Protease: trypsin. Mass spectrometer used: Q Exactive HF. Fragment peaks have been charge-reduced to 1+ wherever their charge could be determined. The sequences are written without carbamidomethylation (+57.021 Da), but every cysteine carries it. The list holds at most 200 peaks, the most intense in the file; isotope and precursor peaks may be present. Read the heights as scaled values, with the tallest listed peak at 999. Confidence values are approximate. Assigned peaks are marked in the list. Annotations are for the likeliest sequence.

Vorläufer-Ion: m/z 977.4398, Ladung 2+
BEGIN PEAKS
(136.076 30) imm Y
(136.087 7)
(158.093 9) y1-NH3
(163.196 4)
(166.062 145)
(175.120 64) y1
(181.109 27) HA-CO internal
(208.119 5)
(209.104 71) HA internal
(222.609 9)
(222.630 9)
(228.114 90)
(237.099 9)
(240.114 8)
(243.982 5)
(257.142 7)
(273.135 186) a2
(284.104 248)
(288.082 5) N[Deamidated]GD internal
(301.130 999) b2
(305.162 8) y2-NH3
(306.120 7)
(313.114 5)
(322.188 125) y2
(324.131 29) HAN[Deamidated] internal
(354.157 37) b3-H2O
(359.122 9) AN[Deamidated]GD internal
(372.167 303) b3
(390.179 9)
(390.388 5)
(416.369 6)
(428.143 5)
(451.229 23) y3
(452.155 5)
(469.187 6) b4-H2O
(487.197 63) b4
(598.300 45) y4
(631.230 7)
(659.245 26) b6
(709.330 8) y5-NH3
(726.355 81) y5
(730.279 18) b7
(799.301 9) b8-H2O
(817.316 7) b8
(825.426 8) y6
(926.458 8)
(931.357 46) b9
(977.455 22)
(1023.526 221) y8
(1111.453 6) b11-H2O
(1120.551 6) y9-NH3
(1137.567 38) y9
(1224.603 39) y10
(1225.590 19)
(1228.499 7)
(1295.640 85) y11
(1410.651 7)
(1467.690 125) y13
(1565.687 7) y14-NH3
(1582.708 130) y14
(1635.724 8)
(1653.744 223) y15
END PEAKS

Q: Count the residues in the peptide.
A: Peptide length = 17 residues.

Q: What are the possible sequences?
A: YHAN[Deamidated]GDASNPTVQFEFR - 99%

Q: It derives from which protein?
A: Major facilitator superfamily (MFS) profile domain-containing protein (SMACR_08038, A0A8S8ZRH2), residues 244 to 260.